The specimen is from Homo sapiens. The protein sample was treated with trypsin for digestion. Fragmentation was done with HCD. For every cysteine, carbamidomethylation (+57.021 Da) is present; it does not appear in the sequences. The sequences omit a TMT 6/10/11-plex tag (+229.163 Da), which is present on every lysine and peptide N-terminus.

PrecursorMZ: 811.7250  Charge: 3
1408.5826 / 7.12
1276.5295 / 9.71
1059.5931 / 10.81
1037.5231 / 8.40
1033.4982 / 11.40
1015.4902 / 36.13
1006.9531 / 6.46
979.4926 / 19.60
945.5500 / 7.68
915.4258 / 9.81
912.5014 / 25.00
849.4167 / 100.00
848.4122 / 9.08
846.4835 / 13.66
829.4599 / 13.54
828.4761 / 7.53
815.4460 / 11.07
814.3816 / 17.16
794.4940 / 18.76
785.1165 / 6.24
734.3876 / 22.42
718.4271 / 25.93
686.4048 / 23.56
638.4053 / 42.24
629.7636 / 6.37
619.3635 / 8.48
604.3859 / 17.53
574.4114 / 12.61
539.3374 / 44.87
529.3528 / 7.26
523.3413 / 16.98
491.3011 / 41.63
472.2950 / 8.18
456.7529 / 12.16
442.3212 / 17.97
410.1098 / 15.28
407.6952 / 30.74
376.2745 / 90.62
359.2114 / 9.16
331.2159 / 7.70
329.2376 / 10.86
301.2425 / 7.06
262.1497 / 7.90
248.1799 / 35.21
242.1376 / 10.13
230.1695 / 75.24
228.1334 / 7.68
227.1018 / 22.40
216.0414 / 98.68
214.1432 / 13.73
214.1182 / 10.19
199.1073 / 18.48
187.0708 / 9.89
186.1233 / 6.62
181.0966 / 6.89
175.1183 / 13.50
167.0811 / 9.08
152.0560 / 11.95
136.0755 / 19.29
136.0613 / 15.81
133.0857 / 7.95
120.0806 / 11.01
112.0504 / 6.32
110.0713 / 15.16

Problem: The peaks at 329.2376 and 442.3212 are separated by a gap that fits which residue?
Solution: The observed gap, 113.0836, agrees with the residue mass of leucine or isoleucine (L/I), 113.0841.

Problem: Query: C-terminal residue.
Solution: That is lysine (K).

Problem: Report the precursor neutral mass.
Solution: Applying (m/z − 1.00728) × 3 yields 2432.153 Da.

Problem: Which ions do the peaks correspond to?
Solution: 376.2745 is y1, 523.3413 is y2, 686.4048 is y3, 815.4460 is y4, 912.5014 is y5, 456.7529 is y5++, 329.2376 is b1, 442.3212 is b2, 529.3528 is b3, 979.4926 is b7, 1408.5826 is b10, 301.2425 is a1, 120.0806 is immonium F, 136.0755 is immonium Y, 216.0414 is immonium Y(ph), 230.1695 is tag ion

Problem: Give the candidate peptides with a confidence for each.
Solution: VISYGDDY[Phospho]ADLPEYFK (prob. 0.95); alternatively VISY[Phospho]GDDYADLPEYFK (prob. 0.05)
The peaks do not settle the modification site.

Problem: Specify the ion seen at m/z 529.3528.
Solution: It is b3 at m/z 529.3528: the first 3 residues (VIS), charge 1+.

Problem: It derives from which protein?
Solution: Protein FAM118B (FAM118B, Q9BPY3), residues 300 to 315.

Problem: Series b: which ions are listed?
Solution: b1, b2, b3, b7 and b10.

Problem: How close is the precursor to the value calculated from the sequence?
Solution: The theoretical value, m/z 811.7271, yields a relative error of -2.6 ppm.